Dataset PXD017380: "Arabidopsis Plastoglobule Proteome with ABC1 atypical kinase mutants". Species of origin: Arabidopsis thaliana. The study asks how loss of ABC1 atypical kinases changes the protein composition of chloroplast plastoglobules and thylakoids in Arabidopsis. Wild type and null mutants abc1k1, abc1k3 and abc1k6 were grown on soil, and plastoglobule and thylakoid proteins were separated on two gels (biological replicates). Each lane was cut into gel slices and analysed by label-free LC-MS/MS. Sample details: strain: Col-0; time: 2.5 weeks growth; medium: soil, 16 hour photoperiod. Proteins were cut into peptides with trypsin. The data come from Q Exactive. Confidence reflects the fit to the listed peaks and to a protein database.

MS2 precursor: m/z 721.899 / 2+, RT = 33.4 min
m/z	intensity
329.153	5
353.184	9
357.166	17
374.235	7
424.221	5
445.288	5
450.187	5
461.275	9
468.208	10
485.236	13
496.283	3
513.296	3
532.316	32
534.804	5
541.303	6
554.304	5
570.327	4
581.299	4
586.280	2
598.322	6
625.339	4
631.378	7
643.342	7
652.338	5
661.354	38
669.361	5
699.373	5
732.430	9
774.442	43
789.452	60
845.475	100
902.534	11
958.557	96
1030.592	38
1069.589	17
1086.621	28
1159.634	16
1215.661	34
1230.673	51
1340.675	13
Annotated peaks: [(532.316, "y5"), (661.354, "y6 +E"), (774.442, "y7 +I"), (845.475, "y8 +A"), (958.557, "y9 +L"), (1086.621, "y10 +Q"), (1215.661, "y11 +E"), (485.236, "b4"), (598.322, "b5 +L"), (669.361, "b6 +A"), (643.342, "y6-H2O"), (1069.589, "y10-NH3"), (534.804, "y10-H2O^2"), (468.208, "b4-NH3"), (581.299, "b5-NH3"), (652.338, "b6-NH3"), (570.327, "a5")]
Sequences that fit:
1) LNEQLAIESQGLK (0.99)
Chemical formula: C62H107N17O22 | Backbone bonds with an ion: 7 of 12 | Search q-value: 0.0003 | Precursor neutral mass: 1441.783 Da
Probably mixed in: LVAEAGIGTVASGVAK (2+, m/z 721.92): y5 461.275, b6 541.303, y7 631.378, y8 732.430, y9 789.452, y10 902.534, y12 1030.592, y13 1159.634, y14 1230.673